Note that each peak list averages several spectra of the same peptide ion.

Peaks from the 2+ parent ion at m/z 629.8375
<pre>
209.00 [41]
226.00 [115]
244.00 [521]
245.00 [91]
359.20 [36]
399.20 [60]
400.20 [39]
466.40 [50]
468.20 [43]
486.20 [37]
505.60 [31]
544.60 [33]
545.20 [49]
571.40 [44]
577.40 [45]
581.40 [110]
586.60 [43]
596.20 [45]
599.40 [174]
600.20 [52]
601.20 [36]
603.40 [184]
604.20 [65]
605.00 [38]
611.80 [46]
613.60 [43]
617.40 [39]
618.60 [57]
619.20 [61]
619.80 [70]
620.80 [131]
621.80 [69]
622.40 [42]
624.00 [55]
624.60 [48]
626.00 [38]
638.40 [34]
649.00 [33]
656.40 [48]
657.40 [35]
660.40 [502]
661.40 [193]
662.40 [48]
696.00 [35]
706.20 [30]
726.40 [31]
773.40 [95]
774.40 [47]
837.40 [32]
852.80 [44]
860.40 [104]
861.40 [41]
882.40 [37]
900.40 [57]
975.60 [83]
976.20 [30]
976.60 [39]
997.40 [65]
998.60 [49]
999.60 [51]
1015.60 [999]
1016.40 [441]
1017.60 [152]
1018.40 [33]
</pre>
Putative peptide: LGLDSLGPFDPK (very high, 99%)
Mods: none | Molecular formula: C58H91N13O18 | Theoretical neutral mass: 1257.6605 Da | Intensity explained: 67% | Residues whose order the peaks leave open: L1-L3, P8-F9, P11-K12
Ion assignments:
<pre>
209.00 [41] <?>
226.00 [115] <y2-H2O>
244.00 [521] <y2>
245.00 [91] <?>
359.20 [36] <y3>
399.20 [60] <b4>
400.20 [39] <?>
466.40 [50] <?>
468.20 [43] <b5-H2O>
486.20 [37] <b5>
505.60 [31] <?>
544.60 [33] <?>
545.20 [49] <?>
571.40 [44] <?>
577.40 [45] <?>
581.40 [110] <b6-H2O>
586.60 [43] <?>
596.20 [45] <?>
599.40 [174] <b6>
600.20 [52] <?>
601.20 [36] <?>
603.40 [184] <y5>
604.20 [65] <?>
605.00 [38] <?>
611.80 [46] <?>
613.60 [43] <?>
617.40 [39] <?>
618.60 [57] <?>
619.20 [61] <?>
619.80 [70] <?>
620.80 [131] <precursor-H2O^2>
621.80 [69] <?>
622.40 [42] <?>
624.00 [55] <?>
624.60 [48] <?>
626.00 [38] <?>
638.40 [34] <b7-H2O>
649.00 [33] <?>
656.40 [48] <b7>
657.40 [35] <?>
660.40 [502] <y6>
661.40 [193] <y6 iso1>
662.40 [48] <?>
696.00 [35] <?>
706.20 [30] <?>
726.40 [31] <?>
773.40 [95] <y7>
774.40 [47] <y7 iso1>
837.40 [32] <?>
852.80 [44] <?>
860.40 [104] <y8>
861.40 [41] <y8 iso1>
882.40 [37] <b9-H2O>
900.40 [57] <b9>
975.60 [83] <y9>
976.20 [30] <?>
976.60 [39] <?>
997.40 [65] <?>
998.60 [49] <?>
999.60 [51] <?>
1015.60 [999] <b10>
1016.40 [441] <b10 iso1>
1017.60 [152] <?>
1018.40 [33] <?>
</pre>

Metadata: Organism: Danio rerio. Peptide fragmentation: CID. Fragment masses are of low resolution, good to about 0.5 m/z.